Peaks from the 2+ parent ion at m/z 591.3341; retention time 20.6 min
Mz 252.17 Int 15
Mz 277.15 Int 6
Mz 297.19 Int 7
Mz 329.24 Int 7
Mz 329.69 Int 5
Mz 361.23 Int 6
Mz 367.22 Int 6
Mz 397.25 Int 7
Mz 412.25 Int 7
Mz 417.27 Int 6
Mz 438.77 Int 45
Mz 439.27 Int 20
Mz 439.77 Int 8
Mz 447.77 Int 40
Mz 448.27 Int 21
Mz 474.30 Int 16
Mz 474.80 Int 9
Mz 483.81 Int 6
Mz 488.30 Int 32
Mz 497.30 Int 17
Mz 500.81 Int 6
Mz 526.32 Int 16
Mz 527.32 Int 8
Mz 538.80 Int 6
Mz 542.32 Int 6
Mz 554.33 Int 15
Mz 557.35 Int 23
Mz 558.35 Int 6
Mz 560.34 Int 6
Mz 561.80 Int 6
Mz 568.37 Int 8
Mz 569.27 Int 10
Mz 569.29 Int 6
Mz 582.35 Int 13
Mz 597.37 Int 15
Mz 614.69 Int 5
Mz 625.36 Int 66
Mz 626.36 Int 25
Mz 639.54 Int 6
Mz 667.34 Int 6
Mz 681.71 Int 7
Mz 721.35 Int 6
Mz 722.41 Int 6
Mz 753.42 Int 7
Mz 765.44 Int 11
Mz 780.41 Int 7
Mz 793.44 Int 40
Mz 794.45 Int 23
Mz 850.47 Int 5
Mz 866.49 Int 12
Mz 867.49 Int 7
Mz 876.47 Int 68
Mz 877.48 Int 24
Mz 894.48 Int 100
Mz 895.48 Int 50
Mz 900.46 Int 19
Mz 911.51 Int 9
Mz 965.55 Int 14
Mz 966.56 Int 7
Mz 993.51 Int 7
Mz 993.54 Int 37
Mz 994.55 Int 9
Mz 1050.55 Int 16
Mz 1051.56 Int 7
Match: TARPQAPATVGL (confidence 99%)
Modified residues: none; Bonds covered: 8 of 11; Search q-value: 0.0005; From protein: Elongin-B (ELOB, Q15370); Protein positions: 66-77; Organism: Homo sapiens; Precursor neutral mass: 1180.654 Da; Stretches of unproven order: T1-R3, P4-Q5
Interpreted peaks:
- y6, 557.35
- b3, 329.24
- b5, 554.33
- b6, 625.36
- b7, 722.41
- b8, 793.44
- b9, 894.48
- b9++, 447.77
- b10, 993.54
- b10++, 497.30
- b11, 1050.55
- b9-H2O, 876.47
- a5, 526.32
- a6, 597.37
- a8, 765.44
- a9, 866.49
- a10, 965.55
- prec-H2O++, 582.35
- y6 M+1, 558.35
- b6 M+1, 626.36
- b8 M+1, 794.45
- b9 M+1, 895.48
- b10 M+1, 994.55
- b11 M+1, 1051.56

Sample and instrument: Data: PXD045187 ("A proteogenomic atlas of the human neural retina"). Organism of origin: Homo sapiens. Sample conditions: material: neural retina; clinical group: healthy (no visual impairment). Cleaved with chymotrypsin. Mass spectrometer used: timsTOF Pro 2. Fragment masses are of low resolution, good to about 0.5 m/z.